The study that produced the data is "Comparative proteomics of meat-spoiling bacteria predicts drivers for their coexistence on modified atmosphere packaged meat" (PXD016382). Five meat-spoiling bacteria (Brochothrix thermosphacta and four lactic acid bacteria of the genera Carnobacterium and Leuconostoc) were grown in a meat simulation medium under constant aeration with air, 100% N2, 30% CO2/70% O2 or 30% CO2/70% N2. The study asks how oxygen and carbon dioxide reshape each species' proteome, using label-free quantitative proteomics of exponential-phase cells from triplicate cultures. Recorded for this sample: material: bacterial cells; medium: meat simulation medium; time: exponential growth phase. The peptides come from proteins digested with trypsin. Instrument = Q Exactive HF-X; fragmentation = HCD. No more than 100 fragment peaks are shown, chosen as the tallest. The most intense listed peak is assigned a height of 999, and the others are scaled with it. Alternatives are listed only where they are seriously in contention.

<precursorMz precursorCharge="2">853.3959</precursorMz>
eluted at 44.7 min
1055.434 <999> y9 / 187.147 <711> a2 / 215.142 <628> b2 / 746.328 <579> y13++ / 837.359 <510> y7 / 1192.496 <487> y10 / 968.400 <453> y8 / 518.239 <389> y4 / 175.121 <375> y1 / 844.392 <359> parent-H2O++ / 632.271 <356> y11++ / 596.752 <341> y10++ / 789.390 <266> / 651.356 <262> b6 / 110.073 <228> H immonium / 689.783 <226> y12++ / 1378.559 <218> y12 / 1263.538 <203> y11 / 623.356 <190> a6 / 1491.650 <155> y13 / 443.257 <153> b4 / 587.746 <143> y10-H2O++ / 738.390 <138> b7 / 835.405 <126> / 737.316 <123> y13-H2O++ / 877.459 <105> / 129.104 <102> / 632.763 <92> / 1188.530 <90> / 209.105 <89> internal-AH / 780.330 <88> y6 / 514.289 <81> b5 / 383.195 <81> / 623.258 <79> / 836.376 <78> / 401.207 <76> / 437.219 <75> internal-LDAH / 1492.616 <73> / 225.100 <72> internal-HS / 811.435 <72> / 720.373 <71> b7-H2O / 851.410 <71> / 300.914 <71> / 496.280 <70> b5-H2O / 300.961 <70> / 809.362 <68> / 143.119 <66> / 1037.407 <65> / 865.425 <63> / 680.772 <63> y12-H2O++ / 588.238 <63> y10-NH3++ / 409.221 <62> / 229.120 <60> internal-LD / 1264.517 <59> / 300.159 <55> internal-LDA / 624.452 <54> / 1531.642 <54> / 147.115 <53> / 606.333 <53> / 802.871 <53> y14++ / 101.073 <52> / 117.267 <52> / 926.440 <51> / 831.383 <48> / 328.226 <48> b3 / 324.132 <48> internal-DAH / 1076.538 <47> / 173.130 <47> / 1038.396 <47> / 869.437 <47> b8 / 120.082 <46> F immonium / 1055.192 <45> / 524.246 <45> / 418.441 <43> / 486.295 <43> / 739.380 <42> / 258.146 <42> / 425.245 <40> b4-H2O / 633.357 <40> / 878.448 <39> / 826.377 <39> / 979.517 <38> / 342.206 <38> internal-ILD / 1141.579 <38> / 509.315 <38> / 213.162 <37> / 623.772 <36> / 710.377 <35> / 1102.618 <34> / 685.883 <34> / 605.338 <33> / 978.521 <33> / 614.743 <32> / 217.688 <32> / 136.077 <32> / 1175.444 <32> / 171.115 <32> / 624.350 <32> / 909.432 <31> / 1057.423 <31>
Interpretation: TILDAHSMGFDNNDR
P(correct): 99%
Modifications: none
Chemical formula: C70H108N22O26S
Calculated mass: 1704.7526 Da
Explained intensity: 73%
Bond coverage: 11 of 14
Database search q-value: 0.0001
Protein: Oleate hydratase (RAK27_11635, A0AAW9K542)
Protein positions: 159-173
Organism: Carnobacterium maltaromaticum
Precursor neutral mass: 1704.777 Da
Order taken from the database: F10-D11, N12-D14